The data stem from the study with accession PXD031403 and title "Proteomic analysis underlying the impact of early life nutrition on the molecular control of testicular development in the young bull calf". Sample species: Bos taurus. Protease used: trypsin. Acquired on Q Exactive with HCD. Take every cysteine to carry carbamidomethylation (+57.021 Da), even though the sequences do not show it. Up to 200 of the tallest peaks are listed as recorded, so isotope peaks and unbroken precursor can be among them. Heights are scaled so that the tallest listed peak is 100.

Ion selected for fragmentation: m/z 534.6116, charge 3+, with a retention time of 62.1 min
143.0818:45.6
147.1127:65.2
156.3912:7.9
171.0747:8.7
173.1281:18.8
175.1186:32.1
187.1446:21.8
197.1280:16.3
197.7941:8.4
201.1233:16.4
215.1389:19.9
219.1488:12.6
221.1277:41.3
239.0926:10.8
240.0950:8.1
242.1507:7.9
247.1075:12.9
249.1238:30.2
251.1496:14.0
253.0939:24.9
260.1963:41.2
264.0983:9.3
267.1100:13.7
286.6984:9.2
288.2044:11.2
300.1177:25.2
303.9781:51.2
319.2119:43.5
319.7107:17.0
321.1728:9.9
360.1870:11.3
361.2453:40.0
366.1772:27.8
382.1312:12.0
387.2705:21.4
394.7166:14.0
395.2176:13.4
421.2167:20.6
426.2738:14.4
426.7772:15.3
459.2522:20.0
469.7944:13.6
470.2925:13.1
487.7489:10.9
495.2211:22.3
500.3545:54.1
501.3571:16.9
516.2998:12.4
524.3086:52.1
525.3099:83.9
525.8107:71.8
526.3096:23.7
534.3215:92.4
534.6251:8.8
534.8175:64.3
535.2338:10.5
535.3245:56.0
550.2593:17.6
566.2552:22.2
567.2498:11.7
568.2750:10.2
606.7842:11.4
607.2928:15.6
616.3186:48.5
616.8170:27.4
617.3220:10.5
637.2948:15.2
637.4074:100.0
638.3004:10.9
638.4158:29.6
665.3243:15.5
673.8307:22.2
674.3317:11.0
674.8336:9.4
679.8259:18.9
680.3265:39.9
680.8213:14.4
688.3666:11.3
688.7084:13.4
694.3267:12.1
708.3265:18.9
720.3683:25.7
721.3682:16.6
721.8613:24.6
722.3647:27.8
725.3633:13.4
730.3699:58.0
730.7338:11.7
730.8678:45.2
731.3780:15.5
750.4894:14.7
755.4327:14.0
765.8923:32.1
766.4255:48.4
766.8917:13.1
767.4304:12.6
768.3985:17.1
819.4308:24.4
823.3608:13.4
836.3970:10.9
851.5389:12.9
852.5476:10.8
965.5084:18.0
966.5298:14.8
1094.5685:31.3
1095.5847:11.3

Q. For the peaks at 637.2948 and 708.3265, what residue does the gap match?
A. The observed gap, 71.0317, agrees with the residue mass of alanine (A), 71.0371.

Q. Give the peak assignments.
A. y1 147.11, y2 260.20, y3 361.25, y4 524.31, y6 766.43, y9 1094.57, y10(2+) 616.32, y11(2+) 673.83, y12(2+) 730.37, y13(2+) 765.89, b2 143.08, b6 637.29, b7 708.33, b8 836.40, y11-17(2+) 665.32, y12-17(2+) 721.86, int LDH 366.18, int LDHE 495.22, y10(2+) isotope 616.82, y10(2+) 2nd isotope 617.32, b6 isotope 638.30, y11(2+) isotope 674.33, y11(2+) 2nd isotope 674.83, y12-17(2+) isotope 722.36, y12(2+) isotope 730.87, y6 isotope 767.43

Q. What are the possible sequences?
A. {"AALDHEAQELYTLK": "near certain, 99%"}

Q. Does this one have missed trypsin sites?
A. Zero missed sites.